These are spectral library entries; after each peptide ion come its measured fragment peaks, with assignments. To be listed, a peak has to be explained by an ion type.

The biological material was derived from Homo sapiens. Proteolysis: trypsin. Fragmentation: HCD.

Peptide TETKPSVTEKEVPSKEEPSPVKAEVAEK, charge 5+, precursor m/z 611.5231
```
129.102 : 100 y1-H2O
130.086 : 10 y1-NH3
147.113 : 20 y1
157.097 : 7 int PS-CO
185.092 : 15 int PS
201.087 : 7 int AE
203.102 : 37 a2
230.150 : 18 int TK
231.097 : 31 b2
258.144 : 12 y2-H2O
276.155 : 11 y2
313.187 : 7 int KPS
332.144 : 6 b3
347.191 : 12 y3
387.721 : 9 y7 2+
442.229 : 8 b4-H2O
446.259 : 14 y4
460.238 : 7 b4
485.780 : 16 y9 2+
529.297 : 12 y10 2+
571.272 : 8 int PSKEE
575.302 : 9 y5
575.639 : 12 y16 3+
577.822 : 17 y11 2+
615.813 : 7 b11 2+
633.339 : 7 y12-H2O 2+
633.840 : 7 y12-H2O 2+ iso1
642.345 : 9 y12 2+
646.340 : 28 y6
656.342 : 9 b12-H2O 2+
665.345 : 13 b12 2+
695.349 : 6 b19 3+
706.864 : 7 y13 2+
743.386 : 7 b7
774.435 : 23 y7
814.425 : 9 y15 2+
862.954 : 21 y16 2+
865.452 : 18 y24 3+
970.549 : 10 y9
1154.637 : 8 y11
```
Confidence: 0.99

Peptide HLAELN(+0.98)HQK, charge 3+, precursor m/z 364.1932
```
101.071 : 3 imm Q
102.055 : 20 imm E
110.072 : 100 imm H
129.102 : 18 y1-H2O
130.087 : 11 y1-NH3
147.113 : 13 y1
157.134 : 5 int LA-CO
173.092 : 6 int AE-CO
185.129 : 6 int LA
201.087 : 4 int AE
206.619 : 10 y3 2+
223.156 : 37 a2
225.098 : 14 int N(+0.98)H-CO
251.150 : 54 b2
253.094 : 7 int N(+0.98)H
255.619 : 5 y4-NH3 2+
257.161 : 12 y2-H2O
258.145 : 18 y2-NH3
264.132 : 7 y4 2+
266.125 : 8 int HQ
275.171 : 11 y2
304.177 : 26 b3-H2O
322.188 : 28 b3
358.189 : 4 precursor-H2O 3+
366.176 : 3 int LN(+0.98)H
381.152 : 10 int N(+0.98)HQ
408.704 : 3 b7 2+
412.231 : 20 y3
423.236 : 8 a4
451.230 : 51 b4
509.247 : 11 y4-H2O
510.229 : 7 y4-NH3
527.258 : 33 y4
536.320 : 3 a5
564.314 : 3 b5
640.343 : 4 y5
679.343 : 5 b6
751.373 : 4 y6-H2O
840.423 : 3 y7
```
Confidence: 0.99

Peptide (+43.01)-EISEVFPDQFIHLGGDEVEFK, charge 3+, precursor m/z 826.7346
```
120.081 : 48 imm F
129.102 : 89 y1-H2O
145.061 : 27 a1
147.113 : 33 y1
173.056 : 100 b1
228.134 : 21 int LGG
286.140 : 44 b2
294.181 : 40 y2
316.151 : 28 int SEV
341.146 : 31 int PDQ
355.161 : 48 b3-H2O
373.171 : 17 b3
405.215 : 16 y3-H2O
484.202 : 46 b4-H2O
488.214 : 23 int FPDQ
738.355 : 23 int PDQFIH
823.383 : 15 y7
865.923 : 27 y15 2+
866.420 : 48 y15 2+ iso1
880.400 : 42 y8
993.495 : 18 y9
1130.545 : 32 y10
```
Confidence: 0.99